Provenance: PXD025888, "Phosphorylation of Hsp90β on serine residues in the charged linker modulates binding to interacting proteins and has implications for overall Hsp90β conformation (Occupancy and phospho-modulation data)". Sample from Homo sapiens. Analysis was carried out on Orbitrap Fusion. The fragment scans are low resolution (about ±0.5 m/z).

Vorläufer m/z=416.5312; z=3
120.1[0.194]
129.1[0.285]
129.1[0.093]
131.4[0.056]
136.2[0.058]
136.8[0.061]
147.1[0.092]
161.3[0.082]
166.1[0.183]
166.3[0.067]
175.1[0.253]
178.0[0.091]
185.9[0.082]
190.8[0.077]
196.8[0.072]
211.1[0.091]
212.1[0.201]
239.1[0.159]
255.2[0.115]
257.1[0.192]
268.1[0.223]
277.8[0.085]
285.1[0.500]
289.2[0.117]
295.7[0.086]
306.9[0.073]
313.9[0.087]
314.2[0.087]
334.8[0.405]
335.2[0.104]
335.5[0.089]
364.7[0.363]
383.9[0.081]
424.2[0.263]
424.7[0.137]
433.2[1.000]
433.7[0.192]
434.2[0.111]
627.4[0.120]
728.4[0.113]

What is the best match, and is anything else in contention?
* FHHTIGGS[Phospho]RR: strong
* FHHT[Phospho]IGGSRR: very weak
Positional isomers that this scan does not fully resolve.

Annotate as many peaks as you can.
433.2 y8-H3PO4^2, 285.1 b2, 364.7 y7-H3PO4^2, 175.1 y1, 120.1 imm(F), 257.1 a2, 627.4 y6-H3PO4, 728.4 y7-H3PO4, 314.2 y2-NH3 or y6-H3PO4^2, 383.9 precursor-H3PO4^3, 306.9 y5^2, 166.3 y2^2

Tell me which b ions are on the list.
b2.